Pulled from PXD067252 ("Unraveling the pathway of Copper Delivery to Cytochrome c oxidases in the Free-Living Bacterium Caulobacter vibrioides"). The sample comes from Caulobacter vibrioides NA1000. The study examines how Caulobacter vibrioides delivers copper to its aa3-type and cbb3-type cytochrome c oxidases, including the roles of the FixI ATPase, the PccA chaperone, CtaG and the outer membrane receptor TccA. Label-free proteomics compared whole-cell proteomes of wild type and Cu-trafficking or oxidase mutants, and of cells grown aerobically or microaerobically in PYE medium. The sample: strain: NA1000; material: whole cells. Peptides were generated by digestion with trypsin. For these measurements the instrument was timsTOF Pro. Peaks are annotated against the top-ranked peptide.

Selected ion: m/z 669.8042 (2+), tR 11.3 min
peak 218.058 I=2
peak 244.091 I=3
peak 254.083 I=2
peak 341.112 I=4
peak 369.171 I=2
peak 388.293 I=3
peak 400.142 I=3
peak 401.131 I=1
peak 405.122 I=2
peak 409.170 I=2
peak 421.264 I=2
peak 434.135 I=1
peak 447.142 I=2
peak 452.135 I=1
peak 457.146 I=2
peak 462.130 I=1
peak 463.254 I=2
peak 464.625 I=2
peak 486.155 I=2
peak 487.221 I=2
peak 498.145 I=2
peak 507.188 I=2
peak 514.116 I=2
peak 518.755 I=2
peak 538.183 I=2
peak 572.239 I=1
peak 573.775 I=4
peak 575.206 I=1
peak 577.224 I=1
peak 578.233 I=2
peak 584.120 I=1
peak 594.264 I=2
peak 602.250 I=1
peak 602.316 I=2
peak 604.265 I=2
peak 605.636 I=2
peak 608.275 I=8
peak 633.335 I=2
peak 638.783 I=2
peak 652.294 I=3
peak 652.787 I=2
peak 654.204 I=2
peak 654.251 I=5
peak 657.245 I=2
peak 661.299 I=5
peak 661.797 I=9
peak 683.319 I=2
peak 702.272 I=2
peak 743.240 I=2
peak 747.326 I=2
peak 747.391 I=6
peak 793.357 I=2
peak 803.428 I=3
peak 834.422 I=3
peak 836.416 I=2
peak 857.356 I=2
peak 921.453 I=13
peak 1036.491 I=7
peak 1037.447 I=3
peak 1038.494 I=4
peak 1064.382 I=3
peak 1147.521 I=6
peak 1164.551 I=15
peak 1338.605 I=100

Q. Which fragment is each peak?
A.
ion	m/z
y3 +LKK	388.293
y6 +DQ(+0.98)D	747.391
y7 +S	834.422
y8 +S	921.453
y9 +D	1036.491
y10 +Q	1164.551
b10	1064.382
y10-NH3	1147.521
y10-H2O 2+	573.775
b4-H2O	400.142
b4-NH3	401.131
b6-NH3	575.206
prec-NH3 2+	661.299
prec	1338.605

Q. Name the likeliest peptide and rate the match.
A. {"SSQDSSDQ(+0.98)DLKK": "fairly high, 85%"}

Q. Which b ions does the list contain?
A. b10.

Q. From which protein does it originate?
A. aminomethyltransferase (gcvT, A0A0H3CD57), residues 2 to 13.

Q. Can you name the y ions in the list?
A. y3, y6, y7, y8, y9 and y10.

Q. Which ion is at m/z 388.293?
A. What appears at m/z 388.293 is y3, namely the last 3 residues (LKK), charge 1+.